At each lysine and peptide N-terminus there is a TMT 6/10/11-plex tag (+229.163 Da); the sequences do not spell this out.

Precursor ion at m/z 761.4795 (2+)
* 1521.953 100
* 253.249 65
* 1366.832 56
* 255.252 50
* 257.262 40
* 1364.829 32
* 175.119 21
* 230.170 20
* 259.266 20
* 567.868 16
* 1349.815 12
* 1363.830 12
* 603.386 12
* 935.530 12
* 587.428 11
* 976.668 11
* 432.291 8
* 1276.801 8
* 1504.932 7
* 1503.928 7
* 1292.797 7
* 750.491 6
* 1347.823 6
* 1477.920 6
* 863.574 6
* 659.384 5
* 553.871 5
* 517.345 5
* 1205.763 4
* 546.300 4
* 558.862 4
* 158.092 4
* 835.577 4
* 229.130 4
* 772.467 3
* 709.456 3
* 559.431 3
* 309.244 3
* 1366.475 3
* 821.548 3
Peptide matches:
1. KYLLGTAAAR (0.99)
Chemical formula: C64[13C]8H122N16[15N]2O17
Explained intensity: 43%
From protein: argininosuccinate synthase (KIW84_054050, A0A9D4WWL8)
Location: 166-175
Residues whose order the peaks leave open: none
Peak assignments:
  158.092 y(1)-NH3
  175.119 y(1)
  229.130 y(2)-NH3
  230.170 tag ion
  517.345 b(5)²⁺
  546.300 y(6)
  558.862 b(6)-H2O²⁺
  559.431 a(1)
  567.868 b(6)²⁺
  587.428 b(1)
  603.386 b(7)²⁺
  659.384 y(7)
  750.491 b(2)
  772.467 y(8)
  835.577 a(3)
  863.574 b(3)
  935.530 y(9)
  976.668 b(4)
  1205.763 b(7)
  1276.801 b(8)
  1521.953 precursor

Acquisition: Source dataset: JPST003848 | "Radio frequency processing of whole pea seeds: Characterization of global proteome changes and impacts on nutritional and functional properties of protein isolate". This one is from Lathyrus oleraceus subsp. oleraceus. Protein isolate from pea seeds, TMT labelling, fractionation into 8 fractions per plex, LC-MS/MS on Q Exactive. Recorded for this sample: material: seed protein isolate. Cleaved with trypsin. Analysis was carried out on Q Exactive.